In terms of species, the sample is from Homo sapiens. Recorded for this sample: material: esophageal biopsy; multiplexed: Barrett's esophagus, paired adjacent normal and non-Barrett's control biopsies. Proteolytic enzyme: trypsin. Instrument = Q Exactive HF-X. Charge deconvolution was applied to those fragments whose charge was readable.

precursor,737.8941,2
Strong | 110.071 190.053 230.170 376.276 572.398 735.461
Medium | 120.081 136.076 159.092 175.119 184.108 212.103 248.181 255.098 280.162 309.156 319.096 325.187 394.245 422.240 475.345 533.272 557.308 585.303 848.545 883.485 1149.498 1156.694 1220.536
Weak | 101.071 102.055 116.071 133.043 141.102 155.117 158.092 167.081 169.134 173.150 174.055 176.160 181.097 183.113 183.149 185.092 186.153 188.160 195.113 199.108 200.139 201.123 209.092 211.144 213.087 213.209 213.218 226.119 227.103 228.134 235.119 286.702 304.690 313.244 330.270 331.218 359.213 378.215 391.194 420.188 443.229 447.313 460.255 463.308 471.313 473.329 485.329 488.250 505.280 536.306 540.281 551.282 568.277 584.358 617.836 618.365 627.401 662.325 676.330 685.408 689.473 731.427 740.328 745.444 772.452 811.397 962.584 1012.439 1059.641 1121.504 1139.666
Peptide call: (+42.01)-M(+15.99)EPPNLYPVK(+229.16) (confidence 99%)
Modified residues: acetylation on the N-terminus, oxidation on M1 and a TMT 6/10/11-plex tag on K10
Formula: C65[13C]4H108N13[15N]O19S
Monoisotopic mass: 1473.7740 Da
Explained intensity: 54%
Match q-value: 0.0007
Observed mass: 1473.774 Da
Peak annotations: 102.06 is imm. E | 136.08 is imm. Y | 190.05 is b1 | 230.17 is cleaved tag | 255.10 is b2-CH4SO | 309.16 is internal PPN | 319.10 is b2 | 325.19 is internal PNL | 376.28 is y1 | 422.24 is internal PPNL | 475.35 is y2 | 488.25 is internal PNLY | 572.40 is y3 | 585.30 is internal PPNLY | 676.33 is b6-CH4SO | 735.46 is y4 | 740.33 is b6 | 848.55 is y5 | 962.58 is y6 | 1059.64 is y7 | 1139.67 is y8-NH3 | 1156.69 is y8